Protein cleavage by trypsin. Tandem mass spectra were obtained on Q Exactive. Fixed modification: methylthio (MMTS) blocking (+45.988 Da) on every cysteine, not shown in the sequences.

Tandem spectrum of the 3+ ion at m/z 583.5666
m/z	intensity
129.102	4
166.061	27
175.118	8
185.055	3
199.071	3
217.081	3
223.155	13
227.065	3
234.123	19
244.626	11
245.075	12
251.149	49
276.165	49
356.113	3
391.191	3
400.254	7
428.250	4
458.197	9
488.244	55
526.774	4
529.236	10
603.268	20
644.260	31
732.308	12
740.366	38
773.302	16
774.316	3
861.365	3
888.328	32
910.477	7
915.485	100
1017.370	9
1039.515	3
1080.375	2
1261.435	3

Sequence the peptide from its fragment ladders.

The 3+ precursor ion, m/z 583.5666, has neutral mass 1747.678 Da.

y ions in order from the C-terminus, measured from water plus a proton (19.018):
y1 175.118: +156.100 = R
y2 276.165: +101.047 = T
y3 391.191: +115.026 = D
y4 488.244: +97.053 = P
y5 603.268: +115.024 = D
y6 732.308: +129.040 = E
The whole peptide (MH+) lies 1016.38 above the last y ion, matching a gap that this step does not resolve

b ladder as read from the N-terminus, with a proton (1.007) as the base:
b? 458.197: +457.190 = a gap that this step does not resolve
b? 529.236: +71.039 = A
b? 644.260: +115.024 = D
b? 773.302: +129.042 = E
b? 888.328: +115.026 = D
b? 1017.370: +129.042 = E
b? 1261.435: +244.065 = tentatively D + E, order unknown

From these steps alone: [457.190 Da]ADEDEEDPDTR.

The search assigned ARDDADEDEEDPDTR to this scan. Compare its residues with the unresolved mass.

Gap 457.190 -> ARDD (457.192)
Calculated mass 1747.677 Da; observed 1747.678 Da.

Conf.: confident
Ions assigned: y4 488.244 | y2 276.165 | b8 888.328 | b6 644.260 | y5 603.268 | b7 773.302 | y6 732.308 | int(DE) 245.075 | y4++ 244.626 | b5 529.236 | b4 458.197 | b9 1017.370 | y1 175.118 | y3 391.191 | int(DE-H2O) 227.065 | b11 1261.435 | int(DT-H2O) 199.071 | int(DT) 217.081